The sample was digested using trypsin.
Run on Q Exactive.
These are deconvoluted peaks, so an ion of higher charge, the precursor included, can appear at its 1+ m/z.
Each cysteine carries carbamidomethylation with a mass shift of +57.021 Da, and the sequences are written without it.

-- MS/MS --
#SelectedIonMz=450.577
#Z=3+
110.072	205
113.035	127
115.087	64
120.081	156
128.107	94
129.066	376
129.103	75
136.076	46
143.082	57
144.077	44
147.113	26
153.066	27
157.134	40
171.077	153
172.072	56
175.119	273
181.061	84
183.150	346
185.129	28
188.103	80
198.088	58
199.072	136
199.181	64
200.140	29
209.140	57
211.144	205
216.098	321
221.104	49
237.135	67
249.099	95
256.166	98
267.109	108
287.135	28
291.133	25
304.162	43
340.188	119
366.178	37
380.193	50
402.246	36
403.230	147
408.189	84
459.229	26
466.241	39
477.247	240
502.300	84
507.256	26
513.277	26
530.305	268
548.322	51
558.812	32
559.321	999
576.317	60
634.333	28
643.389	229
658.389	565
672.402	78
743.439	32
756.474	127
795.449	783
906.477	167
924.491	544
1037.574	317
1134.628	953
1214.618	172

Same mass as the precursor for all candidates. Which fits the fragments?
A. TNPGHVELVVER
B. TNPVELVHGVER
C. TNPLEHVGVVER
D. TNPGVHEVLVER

TNPLEHVGVVER, candidate C. Matched ions (b and y): 7 for A, 6 for B, 11 for C and 6 for D.

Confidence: confident, 99%
Fragment ions: 559.321 (y5), 1134.628 (y10), 795.449 (y7), 658.389 (y6), 924.491 (y8), 183.150 (int. PL-28), 216.098 (b2), 1037.574 (y9), 175.119 (y1), 477.247 (int. PLEH), 211.144 (int. PL), 110.072 (imm. H), 906.477 (y8-18), 403.230 (y3), 199.072 (b2-17), 340.188 (int. PLE), 267.109 (int. EH), 256.166 (int. VGV), 249.099 (int. EH-18), 502.300 (y4), 188.103 (a2), 237.135 (int. HV), 576.317 (int. PLEHV), 198.088 (b2-18), 209.140 (int. HV-28), 380.193 (int. LEH), 304.162 (y2), 366.178 (int. EHV), 558.812 (y10-18^2), 287.135 (y2-17)